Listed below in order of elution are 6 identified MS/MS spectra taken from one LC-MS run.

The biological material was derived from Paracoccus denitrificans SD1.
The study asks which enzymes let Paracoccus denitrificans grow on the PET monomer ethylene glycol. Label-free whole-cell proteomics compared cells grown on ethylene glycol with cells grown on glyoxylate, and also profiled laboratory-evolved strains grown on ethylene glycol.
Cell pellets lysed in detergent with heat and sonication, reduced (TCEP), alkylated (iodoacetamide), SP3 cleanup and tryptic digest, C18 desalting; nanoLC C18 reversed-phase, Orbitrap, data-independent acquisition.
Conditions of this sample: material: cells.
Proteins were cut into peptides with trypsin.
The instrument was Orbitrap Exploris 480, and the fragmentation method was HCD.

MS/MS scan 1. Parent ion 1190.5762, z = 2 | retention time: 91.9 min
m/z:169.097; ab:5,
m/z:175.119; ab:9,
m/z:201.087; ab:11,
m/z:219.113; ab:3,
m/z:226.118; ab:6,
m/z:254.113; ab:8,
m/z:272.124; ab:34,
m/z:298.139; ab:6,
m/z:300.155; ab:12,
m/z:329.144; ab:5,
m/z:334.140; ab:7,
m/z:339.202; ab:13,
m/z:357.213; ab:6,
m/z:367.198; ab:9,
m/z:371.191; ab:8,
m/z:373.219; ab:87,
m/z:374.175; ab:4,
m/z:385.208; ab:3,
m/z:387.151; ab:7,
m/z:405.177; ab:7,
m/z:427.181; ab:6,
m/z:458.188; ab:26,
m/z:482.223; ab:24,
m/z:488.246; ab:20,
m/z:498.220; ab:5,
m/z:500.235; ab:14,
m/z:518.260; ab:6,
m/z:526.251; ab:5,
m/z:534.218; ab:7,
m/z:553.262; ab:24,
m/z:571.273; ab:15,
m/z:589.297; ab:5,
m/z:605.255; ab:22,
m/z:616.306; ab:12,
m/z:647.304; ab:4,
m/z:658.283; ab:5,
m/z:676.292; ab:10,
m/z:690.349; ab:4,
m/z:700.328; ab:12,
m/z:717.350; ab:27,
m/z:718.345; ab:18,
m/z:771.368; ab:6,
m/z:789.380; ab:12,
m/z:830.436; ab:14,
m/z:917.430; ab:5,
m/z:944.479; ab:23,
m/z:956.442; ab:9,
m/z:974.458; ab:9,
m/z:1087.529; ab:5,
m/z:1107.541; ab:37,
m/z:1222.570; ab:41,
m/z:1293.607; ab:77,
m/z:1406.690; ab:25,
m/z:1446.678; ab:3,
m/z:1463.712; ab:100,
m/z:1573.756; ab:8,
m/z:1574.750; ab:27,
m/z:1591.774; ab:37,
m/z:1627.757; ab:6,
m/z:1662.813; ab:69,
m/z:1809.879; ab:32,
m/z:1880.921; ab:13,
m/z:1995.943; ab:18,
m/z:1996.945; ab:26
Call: EAAIDAFAQGLADYNLTQDPTR
Estimated probability: 0.99
Fragment annotation:
175.119,y1
373.219,y3
488.246,y4
616.306,y5
717.350,y6
830.436,y7
944.479,y8
1107.541,y9
1222.570,y10
1293.607,y11
647.304,y11++
1406.690,y12
1463.712,y13
1591.774,y14
1662.813,y15
1809.879,y16
1880.921,y17
1995.943,y18
201.087,b2
272.124,b3
385.208,b4
500.235,b5
571.273,b6
718.345,b7
789.380,b8
917.430,b9
974.458,b10
1446.678,y13-NH3
1573.756,y14-H2O
1574.750,y14-NH3
254.113,b3-H2O
367.198,b4-H2O
482.223,b5-H2O
553.262,b6-H2O
700.328,b7-H2O
771.368,b8-H2O
956.442,b10-H2O
357.213,a4
690.349,a7
219.113,int AF
300.155,int AID
334.140,int DAF
371.191,int AAID
405.177,int DAFA
1996.945,y18 isotope

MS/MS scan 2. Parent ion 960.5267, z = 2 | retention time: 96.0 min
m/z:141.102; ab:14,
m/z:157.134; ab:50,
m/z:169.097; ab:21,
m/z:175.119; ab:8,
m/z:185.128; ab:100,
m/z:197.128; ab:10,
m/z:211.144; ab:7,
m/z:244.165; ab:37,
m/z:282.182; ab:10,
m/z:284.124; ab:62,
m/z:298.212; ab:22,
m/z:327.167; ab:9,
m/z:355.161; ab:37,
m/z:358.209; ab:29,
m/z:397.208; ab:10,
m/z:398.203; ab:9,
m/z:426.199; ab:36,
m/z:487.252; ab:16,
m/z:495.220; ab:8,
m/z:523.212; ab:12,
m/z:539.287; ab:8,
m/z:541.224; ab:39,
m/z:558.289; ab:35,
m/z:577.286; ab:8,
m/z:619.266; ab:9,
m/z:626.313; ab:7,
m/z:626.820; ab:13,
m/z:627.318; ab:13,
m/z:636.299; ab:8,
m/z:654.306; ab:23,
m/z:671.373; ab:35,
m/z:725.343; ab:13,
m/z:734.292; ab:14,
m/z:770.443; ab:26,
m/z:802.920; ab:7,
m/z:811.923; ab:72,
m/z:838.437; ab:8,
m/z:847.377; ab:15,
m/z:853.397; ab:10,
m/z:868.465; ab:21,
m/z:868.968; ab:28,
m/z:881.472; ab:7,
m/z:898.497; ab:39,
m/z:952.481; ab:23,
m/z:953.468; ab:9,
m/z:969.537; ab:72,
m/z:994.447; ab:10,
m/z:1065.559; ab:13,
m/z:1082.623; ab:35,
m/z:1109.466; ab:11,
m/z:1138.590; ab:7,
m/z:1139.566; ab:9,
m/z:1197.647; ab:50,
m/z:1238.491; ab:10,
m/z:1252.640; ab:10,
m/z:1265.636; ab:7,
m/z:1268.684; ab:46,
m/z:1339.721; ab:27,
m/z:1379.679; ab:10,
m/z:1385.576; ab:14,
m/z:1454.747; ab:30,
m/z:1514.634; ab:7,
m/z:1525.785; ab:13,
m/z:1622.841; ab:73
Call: AILPADAADLAQVLAENPK
Estimated probability: 0.99
Fragment annotation:
244.165,y2
358.209,y3
487.252,y4
558.289,y5
671.373,y6
770.443,y7
898.497,y8
969.537,y9
1082.623,y10
1197.647,y11
1268.684,y12
1339.721,y13
1454.747,y14
1525.785,y15
1622.841,y16
811.923,y16++
868.465,y17++
185.128,b2
298.212,b3
838.437,b9
881.472,y8-NH3
802.920,y16-H2O++
157.134,a2
141.102,int PA-CO
169.097,int PA
211.144,int LP
282.182,int LPA
284.124,int PAD
355.161,int PADA
397.208,int LPAD
426.199,int PADAA
541.224,int PADAAD
868.968,y17++ isotope
Probable co-eluting peptide: VPVFVGHSESVNIEFEDFLDEDEAR (3+), giving y1 175.119, b2 197.128, y5 619.266, y6 734.292, y7 847.377, y8 994.447, b11 1138.590, b12 1252.640, y11 1385.576, y12 1514.634

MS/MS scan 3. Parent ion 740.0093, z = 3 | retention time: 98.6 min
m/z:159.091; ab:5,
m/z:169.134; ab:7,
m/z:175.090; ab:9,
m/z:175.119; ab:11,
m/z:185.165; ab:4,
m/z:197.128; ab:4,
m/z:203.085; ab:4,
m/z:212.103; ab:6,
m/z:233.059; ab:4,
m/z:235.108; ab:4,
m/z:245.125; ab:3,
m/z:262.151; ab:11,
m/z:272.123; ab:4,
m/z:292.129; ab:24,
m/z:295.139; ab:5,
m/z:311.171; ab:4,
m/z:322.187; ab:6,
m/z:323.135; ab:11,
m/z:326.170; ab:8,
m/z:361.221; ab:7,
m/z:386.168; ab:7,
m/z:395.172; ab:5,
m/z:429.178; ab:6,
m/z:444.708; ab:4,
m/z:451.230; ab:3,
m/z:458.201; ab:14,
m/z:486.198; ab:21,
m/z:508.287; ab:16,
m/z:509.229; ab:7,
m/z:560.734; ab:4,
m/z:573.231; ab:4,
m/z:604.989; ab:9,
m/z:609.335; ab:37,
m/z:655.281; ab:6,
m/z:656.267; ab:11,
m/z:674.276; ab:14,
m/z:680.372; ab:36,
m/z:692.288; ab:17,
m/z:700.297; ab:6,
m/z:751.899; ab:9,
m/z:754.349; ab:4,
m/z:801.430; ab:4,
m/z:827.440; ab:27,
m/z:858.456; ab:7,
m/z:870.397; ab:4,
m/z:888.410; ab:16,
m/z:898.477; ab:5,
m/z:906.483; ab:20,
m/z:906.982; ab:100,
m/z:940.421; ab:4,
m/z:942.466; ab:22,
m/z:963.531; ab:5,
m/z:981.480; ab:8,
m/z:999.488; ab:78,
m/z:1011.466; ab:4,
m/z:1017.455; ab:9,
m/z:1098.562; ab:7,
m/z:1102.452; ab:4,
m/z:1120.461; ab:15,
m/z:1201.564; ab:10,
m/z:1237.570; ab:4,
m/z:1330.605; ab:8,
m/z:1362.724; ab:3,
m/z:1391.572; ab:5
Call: EPGGYSTPVECVGDFATFVSR
Estimated probability: 0.90
Fragment annotation:
175.119,y1
262.151,y2
361.221,y3
508.287,y4
609.335,y5
680.372,y6
827.440,y7
942.466,y8
999.488,y9
1098.562,y10
1201.564,y11
1330.605,y12
692.288,b7
888.410,b9
1017.455,b10
1120.461,b11
1391.572,b14
245.125,y2-NH3
981.480,y9-H2O
323.135,b4-H2O
486.198,b5-H2O
573.231,b6-H2O
674.276,b7-H2O
870.397,b9-H2O
1102.452,b11-H2O
169.134,int PV-CO
175.090,int CV-CO
197.128,int PV
203.085,int CV
212.103,int PGG
233.059,int EC
272.123,int VGD
326.170,int PVE
429.178,int PVEC

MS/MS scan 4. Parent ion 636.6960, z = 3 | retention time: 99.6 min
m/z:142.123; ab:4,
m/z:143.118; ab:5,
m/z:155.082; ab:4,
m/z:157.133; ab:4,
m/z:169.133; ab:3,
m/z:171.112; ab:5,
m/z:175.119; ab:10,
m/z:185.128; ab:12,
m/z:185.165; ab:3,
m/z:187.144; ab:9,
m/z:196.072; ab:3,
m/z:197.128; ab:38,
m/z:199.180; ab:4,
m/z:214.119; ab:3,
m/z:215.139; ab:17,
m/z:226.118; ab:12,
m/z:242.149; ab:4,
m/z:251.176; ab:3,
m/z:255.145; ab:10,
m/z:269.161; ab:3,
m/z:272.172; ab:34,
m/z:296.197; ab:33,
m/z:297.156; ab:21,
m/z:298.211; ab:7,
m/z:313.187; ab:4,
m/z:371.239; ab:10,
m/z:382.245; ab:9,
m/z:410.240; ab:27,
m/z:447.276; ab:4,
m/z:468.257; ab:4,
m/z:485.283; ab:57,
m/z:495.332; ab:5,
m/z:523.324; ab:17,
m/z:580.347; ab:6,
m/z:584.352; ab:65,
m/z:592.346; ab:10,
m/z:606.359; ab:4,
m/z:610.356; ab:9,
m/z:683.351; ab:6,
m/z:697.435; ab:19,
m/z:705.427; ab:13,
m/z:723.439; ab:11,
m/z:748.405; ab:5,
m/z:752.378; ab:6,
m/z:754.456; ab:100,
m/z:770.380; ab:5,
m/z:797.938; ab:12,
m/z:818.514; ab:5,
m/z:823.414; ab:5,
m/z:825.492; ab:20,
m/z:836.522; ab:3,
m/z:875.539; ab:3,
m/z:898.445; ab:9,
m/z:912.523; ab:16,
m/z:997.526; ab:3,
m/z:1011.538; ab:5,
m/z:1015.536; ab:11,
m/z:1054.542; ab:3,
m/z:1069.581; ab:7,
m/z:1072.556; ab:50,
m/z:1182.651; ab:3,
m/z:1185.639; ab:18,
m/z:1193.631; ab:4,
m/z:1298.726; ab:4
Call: LTVPGAALLGCSAGLVNVPR
Estimated probability: 0.90
Fragment annotation:
175.119,y1
272.172,y2
371.239,y3
485.283,y4
584.352,y5
697.435,y6
754.456,y7
825.492,y8
912.523,y9
1015.536,y10
1072.556,y11
1185.639,y12
1298.726,y13
797.938,y17++
215.139,b2
610.356,b7
723.439,b8
836.522,b9
255.145,y2-NH3
468.257,y4-NH3
997.526,y10-H2O
1054.542,y11-H2O
197.128,b2-H2O
296.197,b3-H2O
592.346,b7-H2O
705.427,b8-H2O
818.514,b9-H2O
875.539,b10-H2O
1193.631,b14-H2O
187.144,a2
143.118,int LG-CO
155.082,int PG
157.133,int AL-CO
171.112,int LG
185.128,int AL
214.119,int VN
226.118,int PGA
242.149,int AGL
297.156,int PGAA
298.211,int ALL
313.187,int VNV
410.240,int VNVP
523.324,int PGAALL

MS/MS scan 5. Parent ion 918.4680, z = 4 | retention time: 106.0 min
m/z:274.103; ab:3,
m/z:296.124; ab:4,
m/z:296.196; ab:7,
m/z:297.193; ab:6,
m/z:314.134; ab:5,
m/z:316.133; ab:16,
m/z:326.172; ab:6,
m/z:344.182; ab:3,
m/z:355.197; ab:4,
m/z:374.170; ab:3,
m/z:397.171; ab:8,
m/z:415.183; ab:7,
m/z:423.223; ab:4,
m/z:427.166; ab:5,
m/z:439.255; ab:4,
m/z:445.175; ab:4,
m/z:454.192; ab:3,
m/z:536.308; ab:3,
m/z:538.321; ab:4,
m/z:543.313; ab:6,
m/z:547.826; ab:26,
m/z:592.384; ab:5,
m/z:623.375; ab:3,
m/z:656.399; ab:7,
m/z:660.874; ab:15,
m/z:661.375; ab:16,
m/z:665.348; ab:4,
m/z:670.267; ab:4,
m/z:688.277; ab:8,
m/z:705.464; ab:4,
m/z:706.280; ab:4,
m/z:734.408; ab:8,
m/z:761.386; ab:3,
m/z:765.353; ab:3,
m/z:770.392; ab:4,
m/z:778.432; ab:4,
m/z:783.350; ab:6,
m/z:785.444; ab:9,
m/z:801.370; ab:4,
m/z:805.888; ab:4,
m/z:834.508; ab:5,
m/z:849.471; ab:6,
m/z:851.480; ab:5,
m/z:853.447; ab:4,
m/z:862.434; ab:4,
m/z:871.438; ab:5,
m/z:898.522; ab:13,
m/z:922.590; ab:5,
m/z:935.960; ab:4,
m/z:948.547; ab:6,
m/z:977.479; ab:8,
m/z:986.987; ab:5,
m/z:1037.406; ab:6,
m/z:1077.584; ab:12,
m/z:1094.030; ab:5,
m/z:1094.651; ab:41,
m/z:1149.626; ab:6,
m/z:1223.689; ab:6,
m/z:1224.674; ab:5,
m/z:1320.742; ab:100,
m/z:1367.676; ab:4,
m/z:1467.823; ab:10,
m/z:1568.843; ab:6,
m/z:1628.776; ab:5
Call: ETTTGDTLCDPAKPVVLETMTFPEPVIEIAVEPK
Estimated probability: 0.90
Fragment annotation:
543.313,y5
656.399,y6
785.444,y7
898.522,y8
1094.651,y10
547.826,y10++
1223.689,y11
1320.742,y12
660.874,y12++
1467.823,y13
734.408,y13++
1568.843,y14
706.280,b7
1037.406,b10
765.353,b15++
1628.776,b16
871.438,b17++
935.960,b18++
355.197,y3-H2O
1224.674,y22-H2O++
314.134,b3-H2O
415.183,b4-H2O
688.277,b7-H2O
801.370,b8-H2O
805.888,b16-H2O++
862.434,b17-H2O++
977.479,b19-H2O++
274.103,int TGD
296.196,int PVV
297.193,int PAK
326.172,int EPV
344.182,int LET
374.170,int FPE
423.223,int PEPV
439.255,int EPVI
536.308,int PEPVI
538.321,int PVVLE
592.384,int PAKPVV
623.375,int PVIEIA
665.348,int PEPVIE
661.375,y12++ isotope

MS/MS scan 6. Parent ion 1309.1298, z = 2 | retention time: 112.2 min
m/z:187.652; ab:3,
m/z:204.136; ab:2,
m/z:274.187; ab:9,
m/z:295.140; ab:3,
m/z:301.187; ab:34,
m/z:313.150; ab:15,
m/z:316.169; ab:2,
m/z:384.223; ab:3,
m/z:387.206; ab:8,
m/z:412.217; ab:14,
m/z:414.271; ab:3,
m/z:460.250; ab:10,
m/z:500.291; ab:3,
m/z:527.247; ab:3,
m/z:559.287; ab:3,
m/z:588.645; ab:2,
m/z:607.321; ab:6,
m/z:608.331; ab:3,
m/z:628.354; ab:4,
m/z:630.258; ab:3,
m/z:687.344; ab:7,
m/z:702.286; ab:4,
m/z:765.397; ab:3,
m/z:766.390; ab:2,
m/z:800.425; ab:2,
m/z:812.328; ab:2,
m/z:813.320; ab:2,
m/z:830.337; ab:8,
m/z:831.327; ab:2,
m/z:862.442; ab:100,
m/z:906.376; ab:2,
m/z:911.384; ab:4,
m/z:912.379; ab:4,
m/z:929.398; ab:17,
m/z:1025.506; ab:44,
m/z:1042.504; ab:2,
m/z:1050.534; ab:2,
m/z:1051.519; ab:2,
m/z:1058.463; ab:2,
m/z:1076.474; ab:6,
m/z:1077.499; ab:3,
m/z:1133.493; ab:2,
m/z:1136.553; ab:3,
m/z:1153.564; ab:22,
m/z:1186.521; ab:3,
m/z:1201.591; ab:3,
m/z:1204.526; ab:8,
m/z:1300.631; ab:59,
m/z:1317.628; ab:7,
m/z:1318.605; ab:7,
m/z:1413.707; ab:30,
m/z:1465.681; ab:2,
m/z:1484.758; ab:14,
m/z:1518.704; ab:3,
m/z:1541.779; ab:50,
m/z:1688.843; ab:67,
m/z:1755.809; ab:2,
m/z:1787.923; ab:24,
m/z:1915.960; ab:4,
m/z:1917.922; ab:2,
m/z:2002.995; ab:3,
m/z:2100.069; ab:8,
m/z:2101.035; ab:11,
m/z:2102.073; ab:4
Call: GLECDPSQVFGAIFQYPGTFGEVR
Estimated probability: 0.90
Fragment annotation:
274.187,y2
460.250,y4
607.321,y5
765.397,y7
862.442,y8
1025.506,y9
1153.564,y10
1300.631,y11
1413.707,y12
1484.758,y13
1541.779,y14
1688.843,y15
1787.923,y16
1915.960,y17
2002.995,y18
2100.069,y19
1050.534,y19++
702.286,b7
830.337,b8
929.398,b9
1076.474,b10
1133.493,b11
1204.526,b12
1317.628,b13
1755.809,b16
1136.553,y10-NH3
812.328,b8-H2O
813.320,b8-NH3
911.384,b9-H2O
912.379,b9-NH3
1058.463,b10-H2O
1186.521,b12-H2O
295.140,int PSQ-H2O
313.150,int PSQ
412.217,int PSQV
559.287,int PSQVF